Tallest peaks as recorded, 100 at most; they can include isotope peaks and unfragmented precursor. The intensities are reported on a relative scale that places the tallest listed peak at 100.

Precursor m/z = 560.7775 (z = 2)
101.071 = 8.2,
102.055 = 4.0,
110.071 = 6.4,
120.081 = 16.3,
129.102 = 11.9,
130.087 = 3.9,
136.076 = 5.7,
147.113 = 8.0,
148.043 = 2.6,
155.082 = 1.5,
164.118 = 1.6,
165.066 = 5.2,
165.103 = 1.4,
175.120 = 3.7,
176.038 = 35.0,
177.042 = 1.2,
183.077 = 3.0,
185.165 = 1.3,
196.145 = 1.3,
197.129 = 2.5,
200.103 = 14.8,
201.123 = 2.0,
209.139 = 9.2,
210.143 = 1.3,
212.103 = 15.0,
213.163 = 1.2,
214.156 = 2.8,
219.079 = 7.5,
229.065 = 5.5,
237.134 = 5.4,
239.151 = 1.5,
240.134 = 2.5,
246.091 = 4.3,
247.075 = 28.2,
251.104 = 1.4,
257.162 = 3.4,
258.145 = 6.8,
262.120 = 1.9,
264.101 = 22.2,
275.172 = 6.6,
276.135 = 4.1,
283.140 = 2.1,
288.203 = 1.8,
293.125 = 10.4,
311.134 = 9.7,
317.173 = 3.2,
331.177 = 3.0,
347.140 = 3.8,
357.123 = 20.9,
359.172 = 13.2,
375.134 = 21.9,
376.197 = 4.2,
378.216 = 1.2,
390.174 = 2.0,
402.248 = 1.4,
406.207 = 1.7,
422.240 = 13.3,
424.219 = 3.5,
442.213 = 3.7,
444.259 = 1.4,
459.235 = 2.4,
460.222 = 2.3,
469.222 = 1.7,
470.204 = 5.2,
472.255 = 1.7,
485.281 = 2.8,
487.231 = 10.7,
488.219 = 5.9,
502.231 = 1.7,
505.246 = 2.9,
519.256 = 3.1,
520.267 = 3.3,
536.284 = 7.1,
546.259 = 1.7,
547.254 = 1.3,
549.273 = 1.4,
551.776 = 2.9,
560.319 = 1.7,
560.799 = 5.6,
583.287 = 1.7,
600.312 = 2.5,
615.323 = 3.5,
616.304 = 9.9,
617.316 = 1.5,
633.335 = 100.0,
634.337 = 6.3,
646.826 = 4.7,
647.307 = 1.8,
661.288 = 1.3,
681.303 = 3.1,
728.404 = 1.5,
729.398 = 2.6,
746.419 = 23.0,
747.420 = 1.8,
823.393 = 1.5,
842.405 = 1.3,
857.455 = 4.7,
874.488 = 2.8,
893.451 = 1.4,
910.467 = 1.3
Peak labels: 147.113 y1 +K, 275.172 y2 +Q, 422.240 y3 +F, 536.284 y4 +N, 633.335 y5 +P, 317.173 y5++, 746.419 y6 +I, 176.038 b1 +[+27.9949]-M[+15.9949], 247.075 b2 +A, 375.134 b3 +Q, 488.219 b4 +I, 129.102 y1-H2O, 130.087 y1-NH3, 257.162 y2-H2O, 258.145 y2-NH3, 519.256 y4-NH3, 616.304 y5-NH3, 729.398 y6-NH3, 857.455 y7-NH3, 183.077 b2-CH4SO, 229.065 b2-H2O, 311.134 b3-CH4SO, 357.123 b3-H2O, 424.219 b4-CH4SO, 470.204 b4-H2O, 681.303 b6-H2O, 148.043 a1, 219.079 a2, 347.140 a3, 460.222 a4, 551.776 precursor-H2O++, 200.103 AQ internal, 212.103 PN internal, 262.120 NF internal, 276.135 FQ internal, 359.172 PNF internal, 472.255 IPNF internal, 487.231 PNFQ internal, 101.071 imm Q, 120.081 imm F, 177.042 b1 isotope, 634.337 y5 isotope, 747.420 y6 isotope
Proposed peptide: [+27.9949]-M[+15.9949]AQIPNFQK (fairly high)
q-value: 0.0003 | Precursor neutral mass: 1119.540 Da

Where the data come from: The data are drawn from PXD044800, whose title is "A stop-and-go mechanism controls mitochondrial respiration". The sample was taken from Saccharomyces cerevisiae. Sample conditions: material: mitochondria. The protease here was trypsin. These spectra were measured on Orbitrap Exploris 480.